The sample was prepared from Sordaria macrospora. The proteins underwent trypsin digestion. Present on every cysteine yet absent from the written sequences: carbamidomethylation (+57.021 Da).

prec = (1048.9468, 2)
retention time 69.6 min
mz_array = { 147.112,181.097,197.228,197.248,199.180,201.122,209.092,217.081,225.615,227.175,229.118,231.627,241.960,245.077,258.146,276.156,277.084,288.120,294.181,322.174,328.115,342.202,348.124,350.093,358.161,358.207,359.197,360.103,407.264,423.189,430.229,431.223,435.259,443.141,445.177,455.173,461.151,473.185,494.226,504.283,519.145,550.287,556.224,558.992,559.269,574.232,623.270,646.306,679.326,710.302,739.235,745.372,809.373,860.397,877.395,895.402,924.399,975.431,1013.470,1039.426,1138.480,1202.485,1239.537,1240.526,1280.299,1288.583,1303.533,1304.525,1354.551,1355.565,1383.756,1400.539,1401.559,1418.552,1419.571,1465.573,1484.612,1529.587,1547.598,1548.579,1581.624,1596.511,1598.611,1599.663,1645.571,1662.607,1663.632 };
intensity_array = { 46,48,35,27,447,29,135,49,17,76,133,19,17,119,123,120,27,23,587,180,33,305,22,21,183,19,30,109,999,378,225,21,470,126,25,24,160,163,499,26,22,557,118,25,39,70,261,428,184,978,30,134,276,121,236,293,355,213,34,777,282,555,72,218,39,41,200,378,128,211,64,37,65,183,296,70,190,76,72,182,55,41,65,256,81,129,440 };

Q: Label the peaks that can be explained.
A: y1 (147.112), y2 (276.156), y3 (423.189), y4 (494.226), y5 (623.270), y6 (710.302), y7 (809.373), y8 (924.399), y9 (1039.426), y10 (1202.485), y11 (1303.533), y12 (1418.552), y13 (1547.598), y14 (1662.607), b2 (209.092), b3 (322.174), b4 (435.259), b5 (550.287), b6 (679.326), b8 (895.402), y2-H2O (258.146), y4-CH4SO (430.229), y5-CH4SO (559.269), y6-CH4SO (646.306), y7-CH4SO (745.372), y8-CH4SO (860.397), y9-CH4SO (975.431), y10-CH4SO (1138.480), y11-CH4SO (1239.537), y12-H2O (1400.539), y13-H2O (1529.587), b8-H2O (877.395), a2 (181.097), a3 (294.181), a4 (407.264), int II-CO (199.180), int ID-CO (201.122), int DT (217.081), int II (227.175), int ID (229.118), int DE (245.077), int M(ox)E (277.084), int SEA (288.120), int IID (342.202), int EAM(ox) (348.124), int IDE (358.161), int DED (360.103), int DEDT (461.151), int IDED (473.185)

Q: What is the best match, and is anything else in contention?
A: (pyro)-QPIIDEDTYDDVSEAM(ox)EK
Probability correct: 99%

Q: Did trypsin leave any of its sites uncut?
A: None present.

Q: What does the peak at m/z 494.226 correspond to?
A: Assignment for m/z 494.226: y4, i.e. the last 4 residues (AMEK), charge 1+.

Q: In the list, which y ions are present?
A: y1, y2, y3, y4, y5, y6, y7, y8, y9, y10, y11, y12, y13 and y14.